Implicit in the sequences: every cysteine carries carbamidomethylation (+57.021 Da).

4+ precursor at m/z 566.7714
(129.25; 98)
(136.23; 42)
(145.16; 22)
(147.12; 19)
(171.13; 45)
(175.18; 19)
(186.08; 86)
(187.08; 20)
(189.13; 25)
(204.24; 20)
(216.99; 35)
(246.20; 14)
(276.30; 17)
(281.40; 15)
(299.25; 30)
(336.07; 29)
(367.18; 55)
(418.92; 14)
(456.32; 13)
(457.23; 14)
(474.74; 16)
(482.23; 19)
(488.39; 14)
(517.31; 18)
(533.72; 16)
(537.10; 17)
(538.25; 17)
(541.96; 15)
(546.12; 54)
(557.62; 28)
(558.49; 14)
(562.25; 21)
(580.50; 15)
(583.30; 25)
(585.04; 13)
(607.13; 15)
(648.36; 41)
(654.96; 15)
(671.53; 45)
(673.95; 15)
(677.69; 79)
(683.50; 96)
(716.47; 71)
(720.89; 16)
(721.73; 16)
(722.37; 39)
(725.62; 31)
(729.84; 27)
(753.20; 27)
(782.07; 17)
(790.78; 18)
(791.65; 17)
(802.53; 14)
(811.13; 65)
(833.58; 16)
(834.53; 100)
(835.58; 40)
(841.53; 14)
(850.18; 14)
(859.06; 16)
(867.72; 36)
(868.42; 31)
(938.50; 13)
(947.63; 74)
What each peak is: {"y1": 147.12, "y2": 204.24, "y3": 367.18, "y4": 482.23, "y5": 583.30, "y13²⁺": 729.84, "y14²⁺": 811.13, "y15²⁺": 867.72, "y18³⁺": 683.50, "b2": 216.99, "b13²⁺": 725.62, "b14²⁺": 790.78, "b15²⁺": 841.53, "y2-H2O": 186.08, "b14-H2O²⁺": 782.07, "a2": 189.13, "immonium Y": 136.23}
Putative peptide: TDEGKIYQRPFGGMTTDYGK
P(correct): 99%
Alternatives: nothing close
Modified residues: none
Elemental formula: C99H150N26O33S
Monoisotopic mass: 2263.0579 Da
Intensity explained: 32%
Bond coverage: 11 of 19
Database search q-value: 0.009
Observed mass: 2263.056 Da
Residues whose order the peaks leave open: T1-D2, E3-K5, Q8-G13

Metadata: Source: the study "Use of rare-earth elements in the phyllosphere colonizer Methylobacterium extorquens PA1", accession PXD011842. Taxonomy: Methylorubrum extorquens PA1. The sample: strain: PA1; material: bacterial cells. The peptides come from proteins digested with trypsin. Fragmentation was carried out by HCD, with Orbitrap Fusion as the instrument. MS2 resolution: low (0.5 m/z tolerance).